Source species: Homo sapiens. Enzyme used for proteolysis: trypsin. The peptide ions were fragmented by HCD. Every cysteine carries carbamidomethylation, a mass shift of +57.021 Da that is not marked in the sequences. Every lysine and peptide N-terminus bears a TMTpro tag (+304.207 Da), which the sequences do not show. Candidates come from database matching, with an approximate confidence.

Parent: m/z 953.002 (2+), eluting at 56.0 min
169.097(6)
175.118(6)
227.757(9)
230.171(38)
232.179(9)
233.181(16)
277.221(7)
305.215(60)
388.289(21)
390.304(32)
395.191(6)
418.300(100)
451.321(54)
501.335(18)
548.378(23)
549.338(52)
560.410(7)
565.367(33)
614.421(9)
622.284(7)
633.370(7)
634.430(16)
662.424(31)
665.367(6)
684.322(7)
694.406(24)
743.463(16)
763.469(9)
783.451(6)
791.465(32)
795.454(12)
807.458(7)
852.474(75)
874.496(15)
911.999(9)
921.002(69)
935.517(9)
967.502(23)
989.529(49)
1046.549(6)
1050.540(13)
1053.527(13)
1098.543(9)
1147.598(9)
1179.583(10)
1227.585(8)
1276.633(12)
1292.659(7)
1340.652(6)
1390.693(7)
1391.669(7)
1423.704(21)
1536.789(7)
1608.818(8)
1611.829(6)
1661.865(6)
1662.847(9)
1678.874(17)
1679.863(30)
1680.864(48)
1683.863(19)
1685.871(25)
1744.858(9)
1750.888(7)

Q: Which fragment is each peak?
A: 451.321 y1, 565.367 y2, 694.406 y3, 795.454 y4, 852.474 y5, 967.502 y6, 418.300 b1, 549.338 b2, 662.424 b3, 791.465 b4, 1053.527 b6, 1340.652 b9, 1050.540 y7-CH4SO, 1179.583 y8-CH4SO, 1292.659 y9-CH4SO, 1423.704 y10-CH4SO, 989.529 b6-CH4SO, 1046.549 b7-CH4SO, 1147.598 b8-CH4SO, 1390.693 b10-CH4SO, 390.304 a1, 634.430 a3, 763.469 a4, 921.002 p-CH4SO^2, 305.215 intact tag

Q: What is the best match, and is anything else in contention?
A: LMIEM(+15.99)DGTENK, probability 99%

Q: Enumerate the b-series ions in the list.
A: b1, b2, b3, b4, b6 and b9.

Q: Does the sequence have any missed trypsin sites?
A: No, none.

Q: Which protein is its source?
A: Alpha-enolase (ENO1, P06733), residues 93 to 103.

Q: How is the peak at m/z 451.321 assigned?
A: m/z 451.321 is identified as y1, representing the last residue (K), charge 1+.